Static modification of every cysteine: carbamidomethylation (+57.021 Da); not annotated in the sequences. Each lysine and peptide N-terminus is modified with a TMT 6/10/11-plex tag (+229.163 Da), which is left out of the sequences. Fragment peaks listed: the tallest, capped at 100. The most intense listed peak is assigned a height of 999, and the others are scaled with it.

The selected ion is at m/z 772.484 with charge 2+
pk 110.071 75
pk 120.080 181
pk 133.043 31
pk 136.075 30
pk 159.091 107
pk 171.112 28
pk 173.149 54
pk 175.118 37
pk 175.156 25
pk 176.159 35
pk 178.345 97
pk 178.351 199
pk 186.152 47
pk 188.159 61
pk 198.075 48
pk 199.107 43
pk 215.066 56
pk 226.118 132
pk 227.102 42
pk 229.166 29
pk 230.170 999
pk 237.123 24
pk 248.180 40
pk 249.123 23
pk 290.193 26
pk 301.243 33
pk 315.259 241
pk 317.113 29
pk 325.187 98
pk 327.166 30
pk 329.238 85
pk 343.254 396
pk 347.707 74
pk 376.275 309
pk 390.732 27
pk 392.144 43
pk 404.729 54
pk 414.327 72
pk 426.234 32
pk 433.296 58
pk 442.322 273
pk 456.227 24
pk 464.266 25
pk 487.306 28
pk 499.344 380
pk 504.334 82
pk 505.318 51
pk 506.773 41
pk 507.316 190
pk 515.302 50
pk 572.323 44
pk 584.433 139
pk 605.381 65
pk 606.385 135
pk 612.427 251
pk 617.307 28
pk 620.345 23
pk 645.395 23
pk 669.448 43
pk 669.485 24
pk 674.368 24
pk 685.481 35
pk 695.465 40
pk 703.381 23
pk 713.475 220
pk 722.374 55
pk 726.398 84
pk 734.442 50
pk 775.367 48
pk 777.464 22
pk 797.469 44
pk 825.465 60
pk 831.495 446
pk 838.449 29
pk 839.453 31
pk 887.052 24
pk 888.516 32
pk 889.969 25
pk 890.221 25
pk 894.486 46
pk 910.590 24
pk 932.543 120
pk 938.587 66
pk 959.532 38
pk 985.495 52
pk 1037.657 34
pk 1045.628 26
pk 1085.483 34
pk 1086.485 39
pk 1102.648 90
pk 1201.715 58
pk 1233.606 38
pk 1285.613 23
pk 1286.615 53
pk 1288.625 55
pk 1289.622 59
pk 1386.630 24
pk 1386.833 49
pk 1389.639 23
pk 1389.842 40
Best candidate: LVGITPQVMK [confident, 99%]
PTMs: only the fixed ones; Chemical formula: C65[13C]8H128N14[15N]2O17S; Calculated mass: 1542.9573 Da; Explained intensity: 60%; Bond coverage: 9 of 9; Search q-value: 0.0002; Observed mass: 1542.953 Da; Order not shown by the fragments: none
Peaks accounted for: {"230.170": "intact tag", "831.495": "y5", "343.254": "b1", "499.344": "b3", "376.275": "y1", "442.322": "b2", "612.427": "b4", "315.259": "a1", "713.475": "b5", "507.316": "y2", "584.433": "a4", "606.385": "y3", "226.118": "internal PQ", "932.543": "y6", "325.187": "internal PQV", "1102.648": "y8", "414.327": "a2", "938.587": "b7", "1201.715": "y9", "734.442": "y4", "199.107": "internal TP", "695.465": "b5-18", "685.481": "a5", "1037.657": "b8", "426.234": "internal TPQV", "327.166": "internal TPQ", "171.112": "internal GI", "1045.628": "y7", "456.227": "internal PQVM", "910.590": "a7"}
Likely co-fragmented peptide: VGEGPGVCWLAPEQTAGK (3+), giving y2 433.296, y3 504.334, b3 515.302, b4 572.323, y4 605.381, b6 726.398, b7 825.465, y7 959.532, b8 985.495

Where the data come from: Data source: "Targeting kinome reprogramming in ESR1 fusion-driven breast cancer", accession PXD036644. Species in the dataset: Homo sapiens and Mus musculus. Experimental condition: material: patient-derived xenograft tumor; clinical group: ER-positive breast cancer; fraction: 04. The proteins were cleaved with trypsin. Fragmentation: HCD; instrument: LTQ Orbitrap.